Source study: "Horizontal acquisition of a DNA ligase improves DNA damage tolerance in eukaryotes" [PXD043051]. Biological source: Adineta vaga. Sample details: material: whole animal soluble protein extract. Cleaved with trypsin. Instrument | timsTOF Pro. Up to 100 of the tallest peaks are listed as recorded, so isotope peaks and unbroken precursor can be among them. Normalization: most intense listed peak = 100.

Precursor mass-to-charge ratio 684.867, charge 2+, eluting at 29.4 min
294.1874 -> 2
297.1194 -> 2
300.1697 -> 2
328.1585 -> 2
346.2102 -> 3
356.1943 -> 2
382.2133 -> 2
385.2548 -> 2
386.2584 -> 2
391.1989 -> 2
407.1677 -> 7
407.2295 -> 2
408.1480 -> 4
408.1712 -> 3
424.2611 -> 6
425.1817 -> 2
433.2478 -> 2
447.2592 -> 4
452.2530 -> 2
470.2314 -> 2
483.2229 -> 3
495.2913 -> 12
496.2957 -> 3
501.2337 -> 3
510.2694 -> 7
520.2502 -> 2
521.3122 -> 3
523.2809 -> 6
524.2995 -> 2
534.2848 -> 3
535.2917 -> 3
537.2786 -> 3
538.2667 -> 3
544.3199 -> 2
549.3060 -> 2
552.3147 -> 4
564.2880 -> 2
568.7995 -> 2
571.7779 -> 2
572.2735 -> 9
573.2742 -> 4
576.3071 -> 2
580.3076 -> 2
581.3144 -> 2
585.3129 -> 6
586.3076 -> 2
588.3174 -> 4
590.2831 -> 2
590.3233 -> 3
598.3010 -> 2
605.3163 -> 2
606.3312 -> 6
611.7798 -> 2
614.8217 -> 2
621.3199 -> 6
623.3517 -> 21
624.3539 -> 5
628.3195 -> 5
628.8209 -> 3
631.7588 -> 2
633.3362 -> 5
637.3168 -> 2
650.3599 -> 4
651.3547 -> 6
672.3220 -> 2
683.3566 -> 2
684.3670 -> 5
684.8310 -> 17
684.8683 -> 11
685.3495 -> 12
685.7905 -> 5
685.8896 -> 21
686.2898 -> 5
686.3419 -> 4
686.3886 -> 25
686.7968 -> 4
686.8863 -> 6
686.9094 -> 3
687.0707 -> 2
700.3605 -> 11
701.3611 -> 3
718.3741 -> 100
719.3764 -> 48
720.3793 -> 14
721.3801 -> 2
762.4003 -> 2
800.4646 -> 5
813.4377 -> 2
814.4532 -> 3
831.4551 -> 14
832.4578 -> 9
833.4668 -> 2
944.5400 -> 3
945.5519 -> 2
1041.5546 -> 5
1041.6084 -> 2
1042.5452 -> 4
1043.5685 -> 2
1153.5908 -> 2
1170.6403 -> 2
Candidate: GAAQN(-nh3)IIPSSTGAAK (0.85); alternatively anything else (0.15)
Modified residues: ammonia loss on N5
Molecular formula: C58H97N17O21
Share of listed intensity explained: 54%
Bonds covered: 9 of 14
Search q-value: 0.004
Measured neutral mass: 1367.719 Da
Order not fixed by the main ion series: G1-A3, G12-K15
Fragment matches: {"346.2102": "y4", "447.2592": "y5", "534.2848": "y6", "621.3199": "y7", "718.3741": "y8", "831.4551": "y9", "944.5400": "y10", "1041.5546": "y11", "585.3129": "y12^2", "328.1585": "b4", "425.1817": "b5", "538.2667": "b6", "651.3547": "b7", "700.3605": "y8-18", "813.4377": "y9-18", "407.2295": "y9-18^2", "576.3071": "y12-18^2", "407.1677": "b5-18", "408.1480": "b5-17", "520.2502": "b6-18", "633.3362": "b7-18", "300.1697": "a4", "510.2694": "a6", "623.3517": "a7", "297.1194": "int AQN(-nh3)", "452.2530": "int QN(-nh3)II", "501.2337": "int PSSTGA", "408.1712": "b5-18 M+1", "624.3539": "a7 M+1", "701.3611": "y8-18 M+1", "719.3764": "y8 M+1", "720.3793": "y8 M+2", "721.3801": "y8 M+3", "832.4578": "y9 M+1", "833.4668": "y9 M+2", "945.5519": "y10 M+1"}